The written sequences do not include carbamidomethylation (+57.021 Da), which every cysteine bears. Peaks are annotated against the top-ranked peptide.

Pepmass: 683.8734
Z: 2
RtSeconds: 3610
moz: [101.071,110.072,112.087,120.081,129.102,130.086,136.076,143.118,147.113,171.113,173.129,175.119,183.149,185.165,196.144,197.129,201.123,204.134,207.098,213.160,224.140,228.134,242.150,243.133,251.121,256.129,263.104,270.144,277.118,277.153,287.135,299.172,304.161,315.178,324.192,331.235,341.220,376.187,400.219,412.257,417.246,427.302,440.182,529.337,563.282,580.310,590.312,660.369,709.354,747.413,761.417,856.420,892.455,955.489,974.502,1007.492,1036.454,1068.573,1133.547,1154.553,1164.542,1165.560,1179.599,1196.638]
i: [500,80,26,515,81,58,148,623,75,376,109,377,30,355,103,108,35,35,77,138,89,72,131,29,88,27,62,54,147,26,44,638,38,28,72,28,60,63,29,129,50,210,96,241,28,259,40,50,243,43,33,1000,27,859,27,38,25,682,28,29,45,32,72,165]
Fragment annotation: 175.119 y1 +R, 304.161 y2 +E, 417.246 y3 +L, 580.310 y4 +Y, 709.354 y5 +E, 856.420 y6 +F, 955.489 y7 +V, 1068.573 y8 +L, 1196.638 y9 +Q, 171.113 b2 +AV, 299.172 b3 +Q, 412.257 b4 +L, 287.135 y2-NH3, 400.219 y3-NH3, 563.282 y4-NH3, 1179.599 y9-NH3, 590.312 y9-NH3^2, 143.118 a2, 228.134 internal VQ, 242.150 internal QL, 243.133 internal LE, 277.118 internal FE, 277.153 internal YL, 341.220 internal VQL, 376.187 internal VFE, 440.182 internal FEY, 101.071 immonium Q, 112.087 immonium R-NH3, 120.081 immonium F, 136.076 immonium Y
Peptide: AVQLVFEYLER
Reliability: 0.99
PTMs: none
Theoretical neutral mass: 1365.7293 Da
Precursor error: +2.2 ppm
Intensity explained: 74%
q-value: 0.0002
Another precursor seems to contribute: VIFDMTMPTALK/2 at m/z 683.86, with 147.113 y1, 213.160 b2, 331.235 y3, 529.337 y5, 1007.492 y9, 1154.553 y10

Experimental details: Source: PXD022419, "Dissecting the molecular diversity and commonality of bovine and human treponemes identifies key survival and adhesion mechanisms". Comparative genomics of bovine digital dermatitis treponemes, human treponemes and a bovine gastrointestinal treponeme, supported by shotgun proteomics of the sequenced strains grown in routine culture. Proteomes were used to confirm expression of genes unique to bovine strains, such as the phosphate utilisation cluster and the mannuronic acid sugar pathway. Sample details: organism: Treponema pedis; material: cell pellet. The digesting enzyme was trypsin. MS used: Q Exactive.